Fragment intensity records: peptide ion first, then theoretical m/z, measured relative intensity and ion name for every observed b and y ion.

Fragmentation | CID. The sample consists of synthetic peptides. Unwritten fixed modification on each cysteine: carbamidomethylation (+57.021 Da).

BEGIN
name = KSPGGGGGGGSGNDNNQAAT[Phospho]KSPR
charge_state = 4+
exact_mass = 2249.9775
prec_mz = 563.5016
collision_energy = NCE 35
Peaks
216.134 7 "b2"
242.629 2 "b6^2+"
244.153 2 "y4^2+"
271.140 5 "b7^2+"
272.172 5 "y2"
299.651 18 "b8^2+"
313.187 1 "b3"
328.162 22 "b9^2+"
334.660 3 "y5^2+"
351.501 1 "y9^3+"
356.672 21 "b10^2+"
359.204 3 "y3"
370.208 3 "b4"
400.188 42 "b11^2+"
405.697 5 "y7^2+"
427.230 4 "b5"
427.858 4 "y11^3+"
428.699 14 "b12^2+"
465.872 12 "y12^3+"
469.726 4 "y8^2+"
484.251 11 "b6"
484.879 46 "y13^3+"
485.720 17 "b13^2+"
487.299 3 "y4"
513.890 67 "y14^3+"
526.748 54 "y9^2+"
532.897 66 "y15^3+"
541.273 30 "b7"
543.234 17 "b14^2+"
551.904 48 "y16^3+"
583.769 54 "y10^2+"
589.918 8 "y18^3+"
598.294 29 "b8"
600.255 5 "b15^2+"
608.926 4 "y19^3+"
627.933 4 "y20^3+"
631.601 2 "b21^3+"
641.283 50 "y11^2+"
646.940 3 "y21^3+"
655.316 29 "b9"
657.277 3 "b16^2+"
668.313 5 "y5"
679.291 43 "y22^3+"
692.963 9 "b23^3+"
698.304 66 "y12^2+"
708.301 10 "y23^3+"
712.337 21 "b10"
721.306 2 "b17^2+"
726.815 100 "y13^2+"
739.350 2 "y6"
770.331 29 "y14^2+"
792.343 1 "b19^2+"
799.369 34 "b11"
810.387 4 "y7"
827.352 15 "y16^2+"
856.391 6 "b12"
END

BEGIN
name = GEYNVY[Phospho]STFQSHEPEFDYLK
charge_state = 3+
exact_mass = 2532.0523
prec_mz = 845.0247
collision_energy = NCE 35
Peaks
350.135 2 "b3"
423.260 2 "y3"
456.229 1 "y7^2+"
464.178 2 "b4"
563.246 7 "b5"
589.280 2 "y9^2+"
632.796 6 "y10^2+"
685.356 1 "y5"
696.825 6 "y11^2+"
747.290 1 "b12^2+"
770.359 10 "y12^2+"
806.276 6 "b6"
811.812 7 "b13^2+"
814.398 6 "y6"
820.883 7 "y13^2+"
864.399 18 "y14^2+"
893.308 2 "b7"
911.451 6 "y7"
924.859 3 "b15^2+"
985.914 100 "y15^2+"
994.355 1 "b8"
998.393 1 "b16^2+"
1035.448 34 "y16^2+"
1040.494 3 "y8"
1055.907 2 "b17^2+"
1092.470 45 "y17^2+"
1137.439 1 "b18^2+"
1141.424 1 "b9"
1174.001 9 "y18^2+"
1193.981 2 "b19^2+"
1264.584 1 "y10"
1269.482 1 "b10"
END

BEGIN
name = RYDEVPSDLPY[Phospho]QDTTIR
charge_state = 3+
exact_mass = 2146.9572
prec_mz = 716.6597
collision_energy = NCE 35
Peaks
481.714 2 "b8^2+"
490.298 2 "y4"
537.237 100 "y8^2+"
564.241 1 "b4"
593.779 7 "y9^2+"
605.325 2 "y5"
663.310 17 "b5"
694.808 1 "y11^2+"
708.298 3 "b11^2+"
733.384 2 "y6"
743.335 17 "y12^2+"
760.362 1 "b6"
847.394 1 "b7"
962.421 13 "b8"
976.414 2 "y7"
987.430 1 "b16^2+"
1073.466 21 "y8"
1075.505 34 "b9"
END

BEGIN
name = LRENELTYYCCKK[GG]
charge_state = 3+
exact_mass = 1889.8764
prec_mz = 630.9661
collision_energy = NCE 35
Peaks
195.129 1 "y2^2+"
261.156 15 "y1"
270.192 6 "b2"
321.664 3 "b5^2+"
355.160 24 "y4^2+"
378.206 3 "b6^2+"
389.251 11 "y2"
399.235 3 "b3"
428.730 18 "b7^2+"
436.691 55 "y5^2+"
510.261 18 "b8^2+"
513.278 8 "b4"
518.223 59 "y6^2+"
549.281 46 "y3"
568.747 35 "y7^2+"
591.793 13 "b9^2+"
625.289 1 "y8^2+"
642.321 20 "b5"
671.808 10 "b10^2+"
689.810 6 "y9^2+"
709.312 100 "y4"
751.824 6 "b11^2+"
755.405 27 "b6"
811.353 1 "y11^2+"
815.871 15 "b12^2+"
856.452 52 "b7"
872.375 90 "y5"
889.403 18 "y12^2+"
1019.516 46 "b8"
1035.439 24 "y6"
1136.486 7 "y7"
1182.579 8 "b9"
1342.610 1 "b10"
END

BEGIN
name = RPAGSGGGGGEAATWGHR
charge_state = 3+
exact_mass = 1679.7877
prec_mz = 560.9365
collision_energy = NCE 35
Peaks
175.119 7 "y1"
235.130 2 "b5^2+"
254.161 4 "b2"
278.143 7 "y4^2+"
292.151 3 "b7^2+"
312.178 11 "y2"
320.662 4 "b8^2+"
325.198 4 "b3"
328.667 17 "y5^2+"
349.172 9 "b9^2+"
364.185 10 "y6^2+"
369.199 43 "y3"
377.683 10 "b10^2+"
382.220 5 "b4"
399.704 27 "y7^2+"
442.204 55 "b11^2+"
464.225 10 "y8^2+"
469.252 12 "b5"
477.723 71 "b12^2+"
492.736 9 "y9^2+"
513.242 39 "b13^2+"
521.247 11 "y10^2+"
526.273 12 "b6"
549.757 38 "y11^2+"
555.279 100 "y4"
578.268 2 "y12^2+"
583.295 9 "b7"
606.779 2 "y13^2+"
640.316 10 "b8"
650.295 2 "y14^2+"
656.326 62 "y5"
678.806 1 "y15^2+"
685.316 5 "b16^2+"
697.338 14 "b9"
714.324 2 "y16^2+"
727.363 43 "y6"
754.359 31 "b10"
762.851 13 "y17^2+"
798.401 27 "y7"
883.402 30 "b11"
927.443 4 "y8"
954.439 14 "b12"
984.465 1 "y9"
1025.476 8 "b13"
1126.524 5 "b14"
END

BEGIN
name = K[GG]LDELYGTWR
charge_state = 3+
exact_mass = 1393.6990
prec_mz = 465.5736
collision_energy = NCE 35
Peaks
175.119 5 "y1"
231.627 2 "y3^2+"
260.137 7 "y4^2+"
300.653 2 "b4^2+"
341.669 54 "y5^2+"
356.229 6 "b2"
357.195 35 "b5^2+"
361.198 12 "y2"
398.211 4 "y6^2+"
438.727 100 "b6^2+"
471.256 3 "b3"
517.761 16 "b8^2+"
519.267 82 "y4"
520.246 21 "y8^2+"
600.299 28 "b4"
610.801 1 "b9^2+"
682.331 20 "y5"
713.383 64 "b5"
876.446 5 "b6"
END